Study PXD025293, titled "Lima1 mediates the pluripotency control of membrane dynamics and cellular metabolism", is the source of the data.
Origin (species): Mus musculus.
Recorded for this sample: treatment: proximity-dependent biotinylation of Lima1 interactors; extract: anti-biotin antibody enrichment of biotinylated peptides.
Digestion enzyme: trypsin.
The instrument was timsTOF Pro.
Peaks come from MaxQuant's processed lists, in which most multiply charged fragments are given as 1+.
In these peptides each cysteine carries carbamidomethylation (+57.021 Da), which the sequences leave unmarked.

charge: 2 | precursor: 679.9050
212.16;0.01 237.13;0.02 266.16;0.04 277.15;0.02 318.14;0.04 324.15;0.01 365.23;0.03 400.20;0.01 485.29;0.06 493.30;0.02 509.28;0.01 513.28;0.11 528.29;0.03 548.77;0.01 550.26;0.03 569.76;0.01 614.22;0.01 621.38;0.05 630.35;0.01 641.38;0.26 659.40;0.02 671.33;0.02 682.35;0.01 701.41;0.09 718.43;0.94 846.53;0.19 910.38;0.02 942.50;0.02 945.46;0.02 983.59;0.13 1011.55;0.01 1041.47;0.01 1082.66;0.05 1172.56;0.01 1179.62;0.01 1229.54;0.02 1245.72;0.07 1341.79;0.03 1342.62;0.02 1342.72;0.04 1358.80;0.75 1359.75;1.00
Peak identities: y5 = 621.38 | y6 = 718.43 | y7 = 846.53 | y8 = 983.59 | y9 = 1082.66 | y10 = 1245.72 | b2 = 277.15 | b4 = 513.28 | b5 = 641.38 | y6-NH3 = 701.41 | a4 = 485.29 | prec = 1358.80 | internal-VH = 237.13 | internal-HK = 266.16 | internal-VHK = 365.23 | internal-YVH = 400.20 | internal-YVHK = 528.29
Candidate: IYVHKPPVHIR
Est. probability: 99%
Modifications: none
Formula: C65H103N19O13
Precursor error: -2.1 ppm
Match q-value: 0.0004
Protein: FACT complex subunit SSRP1 (Ssrp1, Q08943)
Location: 360-370
Observed mass: 1357.795 Da